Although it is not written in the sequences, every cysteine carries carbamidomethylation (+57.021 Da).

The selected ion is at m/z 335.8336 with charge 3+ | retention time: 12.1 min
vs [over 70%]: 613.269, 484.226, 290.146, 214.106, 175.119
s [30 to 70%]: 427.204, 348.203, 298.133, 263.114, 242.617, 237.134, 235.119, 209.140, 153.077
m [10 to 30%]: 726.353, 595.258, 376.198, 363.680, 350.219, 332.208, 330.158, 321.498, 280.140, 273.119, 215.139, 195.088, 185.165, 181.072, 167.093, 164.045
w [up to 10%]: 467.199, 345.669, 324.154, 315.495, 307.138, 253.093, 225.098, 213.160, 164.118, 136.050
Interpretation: [Carbamyl]-HVLEGHDR
Confidence in the match: 99%
Mods: carbamylation on the N-terminus | Elemental formula: C41H64N16O14 | Error: +0.2 ppm | Bonds covered: 7 of 7 | Protein match: Coatomer subunit alpha (COPA, P53621) | Location: 199-206 | Organism: Homo sapiens | Residues the ladder does not order: none
Assigned peaks: y1 = 175.12, y2 = 290.15, y3 = 427.20, y3²⁺ = 214.11, y4 = 484.23, y4²⁺ = 242.62, y5 = 613.27, y5²⁺ = 307.14, y6 = 726.35, y6²⁺ = 363.68, b1 = 181.07, b2 = 280.14, y2-NH3 = 273.12, y4-NH3 = 467.20, y5-H2O = 595.26, y5-H2O²⁺ = 298.13, a1 = 153.08, p-NH3³⁺ = 330.16, int GH-CO = 167.09, int VL-CO = 185.17, int GH = 195.09, int VL = 213.16, int HD-CO = 225.10, int HD = 253.09

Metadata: The material is from Homo sapiens. Recorded for this sample: clinical group: histologically normal; time: adult; material: monocytes; extract: basic reversed-phase peptide fractionation; method: basic reversed-phase fractionation, LTQ Orbitrap Elite; fraction: 14. Protease for the digest: trypsin. Tandem mass spectra were obtained by HCD.